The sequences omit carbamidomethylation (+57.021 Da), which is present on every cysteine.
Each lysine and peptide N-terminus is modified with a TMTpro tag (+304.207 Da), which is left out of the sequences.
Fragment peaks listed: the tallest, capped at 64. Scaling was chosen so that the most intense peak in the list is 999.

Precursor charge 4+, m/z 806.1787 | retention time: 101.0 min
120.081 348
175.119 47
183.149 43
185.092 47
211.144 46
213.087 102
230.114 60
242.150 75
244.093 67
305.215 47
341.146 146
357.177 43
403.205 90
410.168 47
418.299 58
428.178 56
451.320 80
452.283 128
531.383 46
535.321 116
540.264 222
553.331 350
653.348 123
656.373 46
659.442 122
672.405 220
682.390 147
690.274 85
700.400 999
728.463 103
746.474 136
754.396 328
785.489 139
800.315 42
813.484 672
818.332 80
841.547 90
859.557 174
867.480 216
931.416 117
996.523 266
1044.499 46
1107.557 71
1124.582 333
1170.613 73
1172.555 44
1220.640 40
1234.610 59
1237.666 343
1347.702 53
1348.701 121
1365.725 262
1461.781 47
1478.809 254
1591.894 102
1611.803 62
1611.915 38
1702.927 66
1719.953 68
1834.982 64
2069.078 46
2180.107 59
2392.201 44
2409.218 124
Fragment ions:
m/z 175.119: y1 +R
m/z 403.205: y3 +NN
m/z 540.264: y4 +H
m/z 653.348: y5 +L
m/z 754.396: y6 +T
m/z 867.480: y7 +I
m/z 996.523: y8 +E
m/z 1124.582: y9 +Q
m/z 1237.666: y10 +L
m/z 1365.725: y11 +Q
m/z 1478.809: y12 +L
m/z 1591.894: y13 +L
m/z 1719.953: y14 +Q
m/z 1834.982: y15 +D
m/z 2069.078: y17 +SF
m/z 2409.218: y20 +PDQ
m/z 452.283: b1 +F
m/z 553.331: b2 +T
m/z 700.400: b3 +F
m/z 813.484: b4 +I
m/z 1107.557: y9-17
m/z 1220.640: y10-17
m/z 1347.702: y11-18
m/z 1348.701: y11-17
m/z 1461.781: y12-17
m/z 1702.927: y14-17
m/z 2180.107: y18-17
m/z 2392.201: y20-17
m/z 535.321: b2-18
m/z 682.390: b3-18
m/z 672.405: a3
m/z 785.489: a4
m/z 183.149: int. IP-28
m/z 185.092: int. PD-28
m/z 211.144: int. IP
m/z 213.087: int. PD
m/z 242.150: int. QL
m/z 244.093: int. DQ
m/z 341.146: int. PDQ
m/z 357.177: int. DQL
m/z 428.178: int. PDQS
m/z 690.274: int. PDQSFD
m/z 120.081: imm F
m/z 305.215: cleaved tag
Proposed peptide: FTFIPDQSFDQLLQLQEITLHNNR [0.99]
Modifications: only the fixed ones | Chemical formula: C140[13C]7H226N36[15N]2O43 | Intensity explained: 83% | Cleavages seen: 19 of 23 | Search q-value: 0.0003 | Stretches of unproven order: P5-Q7, S8-F9

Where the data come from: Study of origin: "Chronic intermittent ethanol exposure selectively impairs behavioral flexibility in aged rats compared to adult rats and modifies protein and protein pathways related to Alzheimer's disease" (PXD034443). Species of origin: Rattus norvegicus. Conditions of this sample: material: hippocampus; time: young adult (8 weeks old at start); tmt mix: ethanol gavage and water gavage rats; fraction: 15. For digestion, trypsin was used. Data acquired on Q Exactive HF.